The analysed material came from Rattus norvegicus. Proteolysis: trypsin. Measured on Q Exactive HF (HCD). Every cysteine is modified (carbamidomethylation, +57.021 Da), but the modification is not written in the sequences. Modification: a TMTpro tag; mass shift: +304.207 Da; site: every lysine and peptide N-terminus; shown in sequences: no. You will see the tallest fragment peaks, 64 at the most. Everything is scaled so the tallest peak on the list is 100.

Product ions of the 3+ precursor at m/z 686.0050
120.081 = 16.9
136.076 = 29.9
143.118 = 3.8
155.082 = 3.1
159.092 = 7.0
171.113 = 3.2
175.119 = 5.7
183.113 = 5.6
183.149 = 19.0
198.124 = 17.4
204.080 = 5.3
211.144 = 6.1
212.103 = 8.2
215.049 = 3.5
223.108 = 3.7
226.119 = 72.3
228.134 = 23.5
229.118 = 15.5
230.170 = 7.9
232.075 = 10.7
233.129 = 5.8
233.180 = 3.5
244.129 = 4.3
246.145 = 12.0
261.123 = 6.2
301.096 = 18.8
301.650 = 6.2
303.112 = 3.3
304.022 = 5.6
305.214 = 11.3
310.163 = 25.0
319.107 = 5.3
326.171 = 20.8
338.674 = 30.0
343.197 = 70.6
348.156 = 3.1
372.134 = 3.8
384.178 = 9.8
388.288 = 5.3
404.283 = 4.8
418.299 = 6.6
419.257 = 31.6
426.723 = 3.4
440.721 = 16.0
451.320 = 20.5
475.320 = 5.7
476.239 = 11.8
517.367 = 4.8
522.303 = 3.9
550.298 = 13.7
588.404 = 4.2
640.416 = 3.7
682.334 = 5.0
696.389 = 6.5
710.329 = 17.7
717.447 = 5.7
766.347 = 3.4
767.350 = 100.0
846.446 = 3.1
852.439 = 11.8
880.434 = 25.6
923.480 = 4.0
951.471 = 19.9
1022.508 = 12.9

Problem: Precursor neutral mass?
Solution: The value is 2054.993 Da, the product of (m/z − 1.00728) and 3.

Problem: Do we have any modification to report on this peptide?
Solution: No reportable modification.

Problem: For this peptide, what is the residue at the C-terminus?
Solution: Valine, symbol V.

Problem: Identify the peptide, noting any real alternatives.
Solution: {"NMCGLAACASYPIPQV": "very high, 99%"}

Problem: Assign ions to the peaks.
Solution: {"136.076": "immonium Y", "143.118": "internal GL-CO", "171.113": "internal GL", "183.149": "internal PI-CO", "198.124": "internal PQ-CO", "204.080": "internal AC-CO", "211.144": "internal PI", "226.119": "internal PQ", "228.134": "y2-H2O", "229.118": "y2-NH3", "232.075": "internal AC", "233.129": "internal YP-CO", "246.145": "y2", "261.123": "internal YP", "301.096": "internal CAS-H2O", "303.112": "internal AAC", "305.214": "tag ion", "319.107": "internal CAS", "326.171": "y3-NH3", "343.197": "y3", "348.156": "internal SYP", "419.257": "b1", "522.303": "a2", "550.298": "b2", "682.334": "a3", "710.329": "b3", "767.350": "b4", "852.439": "a5", "880.434": "b5", "923.480": "a6", "951.471": "b6", "1022.508": "b7"}

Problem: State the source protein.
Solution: Pro-cathepsin H (Ctsh, P00786), residues 318 to 333.

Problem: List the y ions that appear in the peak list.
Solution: y2 and y3.

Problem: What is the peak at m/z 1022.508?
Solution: m/z 1022.508 corresponds to b7, i.e. the first 7 residues (NMCGLAA), charge 1+.